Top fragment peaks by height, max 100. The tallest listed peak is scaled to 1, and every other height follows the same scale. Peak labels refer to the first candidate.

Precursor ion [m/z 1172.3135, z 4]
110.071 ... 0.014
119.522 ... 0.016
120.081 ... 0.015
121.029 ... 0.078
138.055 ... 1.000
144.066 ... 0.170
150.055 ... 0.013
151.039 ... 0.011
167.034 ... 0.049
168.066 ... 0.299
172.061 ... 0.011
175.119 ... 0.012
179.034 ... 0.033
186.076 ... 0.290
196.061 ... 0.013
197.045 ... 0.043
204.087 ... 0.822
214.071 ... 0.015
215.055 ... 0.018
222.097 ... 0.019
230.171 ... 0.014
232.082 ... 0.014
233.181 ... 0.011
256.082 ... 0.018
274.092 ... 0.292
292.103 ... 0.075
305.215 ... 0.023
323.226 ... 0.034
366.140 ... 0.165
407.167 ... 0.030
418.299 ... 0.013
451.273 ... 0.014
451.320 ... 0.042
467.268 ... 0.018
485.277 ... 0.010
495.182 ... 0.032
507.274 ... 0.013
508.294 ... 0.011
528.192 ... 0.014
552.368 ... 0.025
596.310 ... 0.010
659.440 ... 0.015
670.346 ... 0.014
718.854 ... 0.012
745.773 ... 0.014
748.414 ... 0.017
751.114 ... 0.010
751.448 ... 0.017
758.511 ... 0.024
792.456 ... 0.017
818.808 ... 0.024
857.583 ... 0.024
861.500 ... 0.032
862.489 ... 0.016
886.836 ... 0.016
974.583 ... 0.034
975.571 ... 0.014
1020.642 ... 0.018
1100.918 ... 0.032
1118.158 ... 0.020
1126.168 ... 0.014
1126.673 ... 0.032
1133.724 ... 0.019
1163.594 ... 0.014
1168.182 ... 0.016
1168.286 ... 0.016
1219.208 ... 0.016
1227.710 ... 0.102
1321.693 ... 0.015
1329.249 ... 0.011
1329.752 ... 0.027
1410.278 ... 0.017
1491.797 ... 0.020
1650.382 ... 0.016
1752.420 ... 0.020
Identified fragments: none made
Peptide call: none found
Neutral mass: 4685.225 Da

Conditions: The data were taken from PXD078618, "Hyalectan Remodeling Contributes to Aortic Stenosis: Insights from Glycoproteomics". Derived from Homo sapiens. Guanidine HCl extracts of valve leaflets; reduction, alkylation, trypsin/LysC digestion, C18 cleanup, TMTpro 16plex labelling, HILIC-Z glycopeptide enrichment into 16 fractions; nanoLC C18 on Orbitrap Ascend with HCD-alt-EThcD. The digesting enzyme was trypsin. Precursors were fragmented using HCD; instrument: Orbitrap Ascend.